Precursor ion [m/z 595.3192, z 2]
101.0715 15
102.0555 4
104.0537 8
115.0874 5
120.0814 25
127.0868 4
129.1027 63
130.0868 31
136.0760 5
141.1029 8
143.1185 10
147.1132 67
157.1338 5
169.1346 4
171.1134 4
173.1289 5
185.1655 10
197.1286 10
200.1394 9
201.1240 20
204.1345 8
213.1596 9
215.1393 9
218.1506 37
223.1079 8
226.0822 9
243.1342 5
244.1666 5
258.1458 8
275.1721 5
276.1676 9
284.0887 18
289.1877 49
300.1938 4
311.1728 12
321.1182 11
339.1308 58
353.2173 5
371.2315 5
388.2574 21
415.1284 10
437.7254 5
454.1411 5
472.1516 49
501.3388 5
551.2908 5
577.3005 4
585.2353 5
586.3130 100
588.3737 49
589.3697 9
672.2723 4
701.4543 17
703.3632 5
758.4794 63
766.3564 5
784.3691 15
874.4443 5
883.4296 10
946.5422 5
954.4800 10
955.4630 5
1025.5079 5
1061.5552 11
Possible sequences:
- QN[+0.9840]GMGLSIVAAK	0.99
Modified residues: deamidation on N2; Chemical formula: C50H88N14O17S; Calculated monoisotopic mass: 1188.6173 Da; Precursor error: +5.5 ppm; Cleavages seen: 9 of 11; Protein: Afadin (AFDN, P55196); Protein positions: 1015-1026; Protein's organism: Homo sapiens; Order not shown by the fragments: Q1-N2, G3-M4
Fragment annotation:
101.0715 15 a1
102.0555 4 none
104.0537 8 imm(M)
115.0874 5 none
120.0814 25 none
127.0868 4 none
129.1027 63 y1-H2O
130.0868 31 y1-NH3
136.0760 5 none
141.1029 8 none
143.1185 10 GL-CO internal
147.1132 67 y1
157.1338 5 none
169.1346 4 none
171.1134 4 GL internal
173.1289 5 none
185.1655 10 IV-CO internal
197.1286 10 none
200.1394 9 y2-H2O
201.1240 20 y2-NH3
204.1345 8 none
213.1596 9 IV internal
215.1393 9 none
218.1506 37 y2
223.1079 8 none
226.0822 9 b2-H2O
243.1342 5 none
244.1666 5 none
258.1458 8 GLS internal
275.1721 5 none
276.1676 9 none
284.0887 18 b3-NH3
289.1877 49 y3
300.1938 4 SIV internal
311.1728 12 none
321.1182 11 none
339.1308 58 none
353.2173 5 none
371.2315 5 y4-NH3
388.2574 21 y4
415.1284 10 b4-NH3
437.7254 5 none
454.1411 5 none
472.1516 49 b5-NH3
501.3388 5 y5
551.2908 5 none
577.3005 4 none
585.2353 5 b6-NH3
586.3130 100 prec-H2O++
588.3737 49 y6
589.3697 9 none
672.2723 4 b7-NH3
701.4543 17 y7
703.3632 5 none
758.4794 63 y8
766.3564 5 none
784.3691 15 b8-H2O
874.4443 5 none
883.4296 10 b9-H2O
946.5422 5 y10
954.4800 10 b10-H2O
955.4630 5 b10-NH3
1025.5079 5 b11-H2O
1061.5552 11 none

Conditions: Derived from Homo sapiens. Sample details: method: Q Exactive, LC-MS/MS. Proteins were subjected to digestion with trypsin. Fragmentation type: HCD.